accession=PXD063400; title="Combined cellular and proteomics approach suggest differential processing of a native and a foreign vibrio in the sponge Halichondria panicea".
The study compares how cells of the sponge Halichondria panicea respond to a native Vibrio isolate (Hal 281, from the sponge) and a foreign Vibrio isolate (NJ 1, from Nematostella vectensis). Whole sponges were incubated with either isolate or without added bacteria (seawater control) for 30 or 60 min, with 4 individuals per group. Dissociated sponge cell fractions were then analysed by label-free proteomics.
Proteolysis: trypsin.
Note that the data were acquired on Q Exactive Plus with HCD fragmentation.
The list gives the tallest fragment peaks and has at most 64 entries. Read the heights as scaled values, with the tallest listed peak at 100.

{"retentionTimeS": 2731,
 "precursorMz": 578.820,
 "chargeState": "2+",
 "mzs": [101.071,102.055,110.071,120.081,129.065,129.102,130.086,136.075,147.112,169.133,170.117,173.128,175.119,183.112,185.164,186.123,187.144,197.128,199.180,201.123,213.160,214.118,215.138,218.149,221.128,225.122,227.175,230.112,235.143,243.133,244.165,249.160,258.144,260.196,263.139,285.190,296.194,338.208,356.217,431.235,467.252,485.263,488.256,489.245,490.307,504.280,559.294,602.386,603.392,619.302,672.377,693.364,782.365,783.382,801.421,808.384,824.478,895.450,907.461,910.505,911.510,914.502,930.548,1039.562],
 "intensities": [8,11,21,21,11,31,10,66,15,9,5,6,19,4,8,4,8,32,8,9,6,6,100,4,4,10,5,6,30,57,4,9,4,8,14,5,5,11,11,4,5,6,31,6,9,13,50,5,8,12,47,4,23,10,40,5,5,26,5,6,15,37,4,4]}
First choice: ELLQ[Deamidated]HQFLK
P(correct): 0.98
Close rivals: none in contention
Calculated mass: 1155.6288 Da
Share of listed intensity explained: 47%
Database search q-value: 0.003
Observed mass: 1155.625 Da
Order not fixed by the main ion series: E1-L2, H5-F7
Explained peaks: 101.071 immonium Q, 102.055 a1+, 110.071 immonium H, 120.081 immonium F, 129.102 y1-H2O+, 130.086 y1-NH3+, 147.112 y1+, 199.180 internal-LL-CO, 215.138 a2+, 225.122 b2-H2O+, 227.175 internal-LL, 243.133 b2+, 260.196 y2+, 338.208 b3-H2O+, 356.217 b3+, 467.252 b4-H2O+, 485.263 b4+, 672.377 y5+, 801.421 y6+, 914.502 y7+